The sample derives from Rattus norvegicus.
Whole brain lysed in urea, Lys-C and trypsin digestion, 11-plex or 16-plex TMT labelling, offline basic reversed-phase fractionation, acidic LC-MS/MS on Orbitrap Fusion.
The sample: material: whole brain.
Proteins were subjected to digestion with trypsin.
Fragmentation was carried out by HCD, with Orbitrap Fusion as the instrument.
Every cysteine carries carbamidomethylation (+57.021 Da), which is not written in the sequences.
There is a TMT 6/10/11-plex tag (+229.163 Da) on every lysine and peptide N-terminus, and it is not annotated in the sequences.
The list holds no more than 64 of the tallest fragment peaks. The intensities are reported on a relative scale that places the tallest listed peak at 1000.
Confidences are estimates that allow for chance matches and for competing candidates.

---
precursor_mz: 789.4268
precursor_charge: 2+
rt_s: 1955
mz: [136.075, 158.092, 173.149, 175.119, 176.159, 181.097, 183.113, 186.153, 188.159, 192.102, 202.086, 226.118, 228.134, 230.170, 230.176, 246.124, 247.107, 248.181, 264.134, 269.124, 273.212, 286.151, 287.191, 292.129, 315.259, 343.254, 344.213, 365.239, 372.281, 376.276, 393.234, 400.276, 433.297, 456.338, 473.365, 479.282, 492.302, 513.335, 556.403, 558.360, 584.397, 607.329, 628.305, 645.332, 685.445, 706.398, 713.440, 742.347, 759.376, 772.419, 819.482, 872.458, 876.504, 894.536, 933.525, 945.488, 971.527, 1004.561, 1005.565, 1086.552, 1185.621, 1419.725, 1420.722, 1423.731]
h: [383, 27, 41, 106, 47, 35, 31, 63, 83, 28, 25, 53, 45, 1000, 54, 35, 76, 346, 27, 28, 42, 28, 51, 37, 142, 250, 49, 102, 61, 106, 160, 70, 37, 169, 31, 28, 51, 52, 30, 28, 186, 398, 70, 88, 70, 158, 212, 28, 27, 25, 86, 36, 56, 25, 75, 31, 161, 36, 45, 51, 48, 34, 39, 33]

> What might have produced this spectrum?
{"YVDVLNPSGTQR": 0.99}

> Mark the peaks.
{"y(1)": 175.119, "y(6)": 645.332, "y(7)": 759.376, "y(8)": 872.458, "y(9)": 971.527, "y(10)": 1086.552, "y(11)": 1185.621, "b(1)": 393.234, "b(2)": 492.302, "b(3)": 607.329, "b(4)": 706.398, "b(5)": 819.482, "b(6)": 933.525, "y(1)-NH3": 158.092, "y(2)-NH3": 286.151, "y(6)-NH3": 628.305, "y(7)-NH3": 742.347, "a(1)": 365.239, "imm Y": 136.075, "whole tag": 230.170}

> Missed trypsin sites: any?
No site was missed.

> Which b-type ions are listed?
b1, b2, b3, b4, b5 and b6.

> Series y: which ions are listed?
y1, y6, y7, y8, y9, y10 and y11.

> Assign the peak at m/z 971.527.
m/z 971.527 is identified as y(9), representing the last 9 residues (VLNPSGTQR), charge 1+.